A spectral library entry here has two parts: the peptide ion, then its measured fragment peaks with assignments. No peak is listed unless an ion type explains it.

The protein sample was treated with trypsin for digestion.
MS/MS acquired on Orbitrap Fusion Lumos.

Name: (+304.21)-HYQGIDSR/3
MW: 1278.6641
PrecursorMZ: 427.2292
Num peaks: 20
110.0712 38 immonium H
136.0756 68 immonium Y
175.1190 20 y1
221.6405 22 b1 2+
245.1244 8 y2-NH3
262.1507 100 y2
292.1283 5 internal YQ
305.2142 23 whole tag
360.1520 5 y3-NH3
367.2021 9 b3 2+
377.1777 12 y3
414.2784 43 a1
442.2734 98 b1
490.2657 7 y4
547.2830 41 y5
605.3370 20 b2
657.3314 7 y6-H2O
658.3136 23 y6-NH3
675.3417 19 y6
838.4033 16 y7
Conf.: near certain

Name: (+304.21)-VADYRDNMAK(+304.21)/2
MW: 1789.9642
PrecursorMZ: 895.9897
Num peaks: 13
376.2901 6 a1
404.2807 12 b1
451.3197 14 y1
522.3545 7 y2
590.3458 26 b3
601.3183 100 y7 2+
767.4368 13 y4
886.9745 6 parent-H2O 2+
887.4761 33 parent-NH3 2+
1024.5372 16 b6
1201.6348 46 y7
1340.6523 9 b9
1387.6930 15 y9
Conf.: near certain

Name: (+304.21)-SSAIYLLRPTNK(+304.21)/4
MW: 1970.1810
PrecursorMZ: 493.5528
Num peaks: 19
136.0755 48 immonium Y
249.1596 9 internal IY-CO
277.1535 4 internal IY
305.2143 7 whole tag
392.2469 8 b1
451.3191 18 y1
460.2860 16 y5 2+
461.2686 12 b2-H2O
479.2780 40 b2
516.8270 65 y6 2+
522.3181 22 a3
532.3045 11 b3-H2O
550.3146 100 b3
573.3691 72 y7 2+
654.9000 83 y8 2+
663.3995 47 b4
711.4439 4 y9 2+
763.4604 14 y4
826.4638 9 b5
Conf.: near certain